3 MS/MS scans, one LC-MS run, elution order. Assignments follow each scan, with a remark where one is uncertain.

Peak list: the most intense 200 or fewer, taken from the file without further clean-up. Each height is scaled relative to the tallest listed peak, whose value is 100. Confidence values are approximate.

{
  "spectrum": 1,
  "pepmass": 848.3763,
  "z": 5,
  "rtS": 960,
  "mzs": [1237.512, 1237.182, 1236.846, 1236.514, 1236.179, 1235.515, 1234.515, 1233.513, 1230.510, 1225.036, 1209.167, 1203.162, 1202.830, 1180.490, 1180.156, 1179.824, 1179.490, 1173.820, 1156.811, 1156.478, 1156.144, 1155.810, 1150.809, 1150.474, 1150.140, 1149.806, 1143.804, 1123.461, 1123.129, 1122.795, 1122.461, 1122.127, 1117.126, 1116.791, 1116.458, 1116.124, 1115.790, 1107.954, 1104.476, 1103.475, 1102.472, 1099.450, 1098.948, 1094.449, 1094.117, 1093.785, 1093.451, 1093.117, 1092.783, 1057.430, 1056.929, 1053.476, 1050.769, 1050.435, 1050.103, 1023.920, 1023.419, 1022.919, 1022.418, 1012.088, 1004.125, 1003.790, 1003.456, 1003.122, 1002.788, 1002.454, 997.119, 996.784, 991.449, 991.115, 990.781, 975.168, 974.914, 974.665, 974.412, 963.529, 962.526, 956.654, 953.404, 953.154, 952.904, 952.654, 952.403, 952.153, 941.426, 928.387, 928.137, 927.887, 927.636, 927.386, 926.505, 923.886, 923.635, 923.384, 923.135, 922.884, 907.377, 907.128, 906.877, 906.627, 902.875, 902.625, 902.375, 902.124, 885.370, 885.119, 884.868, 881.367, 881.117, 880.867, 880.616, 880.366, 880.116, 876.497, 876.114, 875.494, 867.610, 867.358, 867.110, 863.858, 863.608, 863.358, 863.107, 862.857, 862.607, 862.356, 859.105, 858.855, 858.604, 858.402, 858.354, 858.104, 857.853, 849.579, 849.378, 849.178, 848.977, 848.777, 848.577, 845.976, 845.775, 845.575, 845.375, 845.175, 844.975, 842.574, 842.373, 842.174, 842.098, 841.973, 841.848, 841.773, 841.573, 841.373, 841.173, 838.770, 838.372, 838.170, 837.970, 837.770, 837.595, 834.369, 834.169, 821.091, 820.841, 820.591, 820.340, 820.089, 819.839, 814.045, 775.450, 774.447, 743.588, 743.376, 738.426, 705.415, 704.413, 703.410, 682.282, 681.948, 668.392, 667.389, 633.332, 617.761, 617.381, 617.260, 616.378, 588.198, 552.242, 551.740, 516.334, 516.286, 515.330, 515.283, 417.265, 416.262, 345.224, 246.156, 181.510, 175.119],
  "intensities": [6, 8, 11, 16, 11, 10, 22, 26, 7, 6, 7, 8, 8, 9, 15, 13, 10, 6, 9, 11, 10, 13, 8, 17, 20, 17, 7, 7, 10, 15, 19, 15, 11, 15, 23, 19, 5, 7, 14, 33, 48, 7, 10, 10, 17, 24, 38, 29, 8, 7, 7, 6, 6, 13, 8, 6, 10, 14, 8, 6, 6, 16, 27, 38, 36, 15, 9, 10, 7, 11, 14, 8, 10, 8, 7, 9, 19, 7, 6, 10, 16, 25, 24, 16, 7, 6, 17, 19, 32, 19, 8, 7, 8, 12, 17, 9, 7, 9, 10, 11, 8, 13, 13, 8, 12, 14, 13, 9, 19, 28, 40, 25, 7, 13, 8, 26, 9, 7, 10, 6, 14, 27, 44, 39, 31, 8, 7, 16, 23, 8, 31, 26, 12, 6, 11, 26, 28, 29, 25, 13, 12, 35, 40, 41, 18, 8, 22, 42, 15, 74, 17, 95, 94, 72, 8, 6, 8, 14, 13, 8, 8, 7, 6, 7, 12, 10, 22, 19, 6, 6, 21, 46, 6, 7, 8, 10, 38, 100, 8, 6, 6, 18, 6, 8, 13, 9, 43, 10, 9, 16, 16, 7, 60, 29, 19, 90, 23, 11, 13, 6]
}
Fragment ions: y1 175.119, y2 246.156, y3 345.224, y4 416.262, y5 515.330, y6 616.378, y7 703.410, y8 774.447, y9 875.494, y10 962.526, y28+++ 1002.454, b5 515.283, b7 743.376, b8 858.402, b10 1102.472, b10++ 551.740, b11 1233.513, b11++ 617.260, b29+++ 1092.783, b8-NH3 841.373, precursor-NH3^5 844.975, int(PMDED) 588.198, y4 isotope 417.265, b5 isotope 516.286, y5 isotope 516.334, b10++ isotope 552.242, y6 isotope 617.381, b11++ isotope 617.761, y7 isotope 704.413, y7 2nd isotope 705.415, y8 isotope 775.450, precursor-NH3^5 isotope 845.175, precursor-NH3^5 2nd isotope 845.375, precursor-NH3^5 3rd isotope 845.575, y9 isotope 876.497, y10 isotope 963.529, y28+++ isotope 1002.788, y28+++ 2nd isotope 1003.122, y28+++ 3rd isotope 1003.456, b29+++ isotope 1093.117, b29+++ 2nd isotope 1093.451, b29+++ 3rd isotope 1093.785, b10 isotope 1103.475, b10 2nd isotope 1104.476, b11 isotope 1234.515, b11 2nd isotope 1235.515
Best hit: KVTADPMDEDMPSPPARHEPMDHDMSDNESTASTVAVAR [very likely, 90%]
Modified residues: none | Theoretical neutral mass: 4236.8457 Da | Mass error: -0.1 ppm | Cleavages seen: 15 of 38

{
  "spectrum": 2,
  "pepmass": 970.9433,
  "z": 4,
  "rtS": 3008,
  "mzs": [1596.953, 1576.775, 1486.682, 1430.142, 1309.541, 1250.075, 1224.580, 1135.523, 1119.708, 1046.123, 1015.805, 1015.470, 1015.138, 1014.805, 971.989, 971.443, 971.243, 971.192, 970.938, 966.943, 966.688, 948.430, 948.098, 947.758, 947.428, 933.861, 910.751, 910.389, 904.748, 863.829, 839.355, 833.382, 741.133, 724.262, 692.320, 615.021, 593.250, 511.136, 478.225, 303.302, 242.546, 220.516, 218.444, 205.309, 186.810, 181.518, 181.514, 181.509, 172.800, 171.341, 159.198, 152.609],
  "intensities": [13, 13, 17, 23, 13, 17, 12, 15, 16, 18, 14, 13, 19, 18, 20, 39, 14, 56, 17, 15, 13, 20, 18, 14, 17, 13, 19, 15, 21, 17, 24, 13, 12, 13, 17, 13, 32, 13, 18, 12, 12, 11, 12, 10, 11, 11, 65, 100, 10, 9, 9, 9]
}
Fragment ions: y4 478.225, y5 593.250, y6 692.320, y7 839.355, y8 910.389, y23++ 1309.541, b28+++ 1014.805, precursor-NH3++++ 966.688, precursor++++ 970.938, precursor-NH3++++ isotope 966.943, precursor++++ isotope 971.192, precursor++++ 2nd isotope 971.443, b28+++ isotope 1015.138, b28+++ 2nd isotope 1015.470, b28+++ 3rd isotope 1015.805
Best hit: NSHVAVAIDKDLYVMMGDHDGDLMTELAM(+15.99)VDTSDR [toss-up, 60%]; or none of these [toss-up, 40%]

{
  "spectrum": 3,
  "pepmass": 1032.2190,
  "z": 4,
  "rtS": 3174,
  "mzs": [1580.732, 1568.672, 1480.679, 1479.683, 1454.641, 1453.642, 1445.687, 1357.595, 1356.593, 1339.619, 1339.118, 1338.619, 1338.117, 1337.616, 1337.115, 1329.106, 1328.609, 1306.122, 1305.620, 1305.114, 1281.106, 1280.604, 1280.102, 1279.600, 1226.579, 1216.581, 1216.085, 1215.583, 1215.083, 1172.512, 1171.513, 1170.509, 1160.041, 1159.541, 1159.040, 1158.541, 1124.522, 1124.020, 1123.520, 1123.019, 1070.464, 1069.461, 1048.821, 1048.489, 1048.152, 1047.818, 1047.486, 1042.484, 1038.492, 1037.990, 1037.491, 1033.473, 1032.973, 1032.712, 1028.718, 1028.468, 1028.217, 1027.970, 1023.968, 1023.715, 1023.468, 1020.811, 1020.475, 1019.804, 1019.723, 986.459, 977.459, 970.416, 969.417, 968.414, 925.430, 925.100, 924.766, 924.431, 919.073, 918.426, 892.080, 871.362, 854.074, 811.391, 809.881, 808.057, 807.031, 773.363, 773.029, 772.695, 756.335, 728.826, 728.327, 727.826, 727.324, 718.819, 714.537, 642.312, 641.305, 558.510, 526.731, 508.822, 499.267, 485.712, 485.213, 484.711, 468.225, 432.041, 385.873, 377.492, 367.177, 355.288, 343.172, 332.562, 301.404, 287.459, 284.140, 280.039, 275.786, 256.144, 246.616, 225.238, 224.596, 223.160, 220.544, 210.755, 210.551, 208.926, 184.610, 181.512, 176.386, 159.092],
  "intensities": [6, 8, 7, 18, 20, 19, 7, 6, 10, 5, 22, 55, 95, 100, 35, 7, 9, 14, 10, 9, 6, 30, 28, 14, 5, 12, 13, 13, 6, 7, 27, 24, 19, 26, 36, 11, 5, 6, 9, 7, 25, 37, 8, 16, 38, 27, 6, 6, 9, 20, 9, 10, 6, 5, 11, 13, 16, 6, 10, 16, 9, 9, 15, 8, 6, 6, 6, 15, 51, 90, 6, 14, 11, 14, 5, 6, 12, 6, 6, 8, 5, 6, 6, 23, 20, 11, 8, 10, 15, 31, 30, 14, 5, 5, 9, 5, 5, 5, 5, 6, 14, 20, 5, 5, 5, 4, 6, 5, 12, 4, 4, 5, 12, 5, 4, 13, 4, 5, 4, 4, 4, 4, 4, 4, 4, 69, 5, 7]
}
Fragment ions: y5 641.305, y6 756.335, y7 871.362, y8 968.414, y8++ 484.711, y9 1069.461, y10 1170.509, y11 1356.593, y12 1453.642, y12++ 727.324, y13 1568.672, b3 343.172, b18++ 1037.491, b20++ 1123.019, b21++ 1158.541, b21+++ 772.695, b22++ 1215.083, b23++ 1279.600, b24++ 1337.115, b27+++ 1019.804, y12-NH3++ 718.819, y25-H2O++ 1445.687, b24-NH3++ 1328.609, precursor-NH3++++ 1027.970, immonium W 159.092, y8++ isotope 485.213, y8++ 2nd isotope 485.712, y5 isotope 642.312, y12++ isotope 727.826, y12++ 2nd isotope 728.327, y12++ 3rd isotope 728.826, b21+++ isotope 773.029, b21+++ 2nd isotope 773.363, y8 isotope 969.417, y8 2nd isotope 970.416, precursor-NH3++++ isotope 1028.217, precursor-NH3++++ 2nd isotope 1028.468, precursor-NH3++++ 3rd isotope 1028.718, b18++ isotope 1037.990, b18++ 2nd isotope 1038.492, y9 isotope 1070.464, b20++ isotope 1123.520, b20++ 2nd isotope 1124.020, b20++ 3rd isotope 1124.522, y10 isotope 1171.513, y10 2nd isotope 1172.512, b22++ isotope 1215.583, b22++ 2nd isotope 1216.085, b22++ 3rd isotope 1216.581, b23++ isotope 1280.102, b23++ 2nd isotope 1280.604, b23++ 3rd isotope 1281.106, b24-NH3++ isotope 1329.106, b24++ isotope 1337.616, b24++ 2nd isotope 1338.117, b24++ 3rd isotope 1338.619, y11 isotope 1357.595, y12 isotope 1454.641
Best hit: RGEPPFSM(+15.99)DANLLHISYEGNALEDPWTTPDDSMFTR [very likely, 90%]
Modified residues: oxidation on M8 | Theoretical neutral mass: 4124.8520 Da | Mass error: -1.2 ppm | Cleavages seen: 14 of 35 | Protein match: argininosuccinate synthase (CHLRE_09g416050v5, A8J506)

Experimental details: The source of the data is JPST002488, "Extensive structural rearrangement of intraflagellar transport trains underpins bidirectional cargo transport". Sample species: Chlamydomonas reinhardtii. The sample: strain: CC-4422 (dhc1b-3, mt+); genotype: dhc1b-3 temperature-sensitive dynein-2 heavy chain mutant; material: cilia; treatment: 34 °C for 10 hours, in situ DSSO cross-linking; medium: Tris-acetate-phosphate (TAP); extract: DSSO cross-linked peptides, size exclusion chromatography fraction; fraction: SEC A4. The proteins underwent trypsin digestion. The measurements were made on Orbitrap Eclipse.